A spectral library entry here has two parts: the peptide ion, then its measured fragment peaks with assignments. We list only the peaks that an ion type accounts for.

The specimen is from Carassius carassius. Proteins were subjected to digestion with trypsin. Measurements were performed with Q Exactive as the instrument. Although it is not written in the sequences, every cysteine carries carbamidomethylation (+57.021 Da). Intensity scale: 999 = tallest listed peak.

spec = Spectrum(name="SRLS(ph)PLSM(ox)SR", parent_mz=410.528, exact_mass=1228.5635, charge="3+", peakList=[(175.119, 84, "y(1)"), (213.627, 26, "b(4)-H3PO4 2+"), (227.114, 123, "b(2)-NH3"), (244.140, 137, "b(2)"), (245.125, 24, "y(2)-NH3"), (339.214, 25, "b(3)-H2O"), (345.189, 140, "y(3)-CH4SO"), (353.679, 27, "y(6) 2+"), (357.223, 25, "b(3)"), (426.245, 441, "b(4)-H3PO4"), (432.220, 999, "y(4)-CH4SO"), (478.208, 32, "y(4)-H2O"), (496.218, 917, "y(4)"), (523.298, 979, "b(5)-H3PO4"), (545.303, 45, "y(5)-CH4SO"), (609.299, 52, "y(5)")])
Probability correct: 0.99

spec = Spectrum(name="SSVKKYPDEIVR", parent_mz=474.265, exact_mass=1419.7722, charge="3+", peakList=[(175.071, 52, "b(2)"), (175.118, 180, "y(1)"), (185.092, 27, "internal PD-CO"), (213.087, 40, "internal PD"), (228.171, 24, "internal VK"), (274.187, 46, "y(2)"), (364.700, 145, "y(6) 2+"), (387.270, 137, "y(3)"), (416.244, 39, "y(10) 3+"), (453.239, 28, "b(8) 2+"), (455.210, 37, "internal PDEI"), (510.280, 116, "y(8) 2+"), (516.314, 384, "y(4)"), (631.342, 290, "y(5)"), (693.388, 48, "b(6)"), (728.402, 438, "y(6)"), (891.458, 257, "y(7)"), (1147.643, 306, "y(9)"), (1420.778, 999, "p")])
Probability correct: 0.99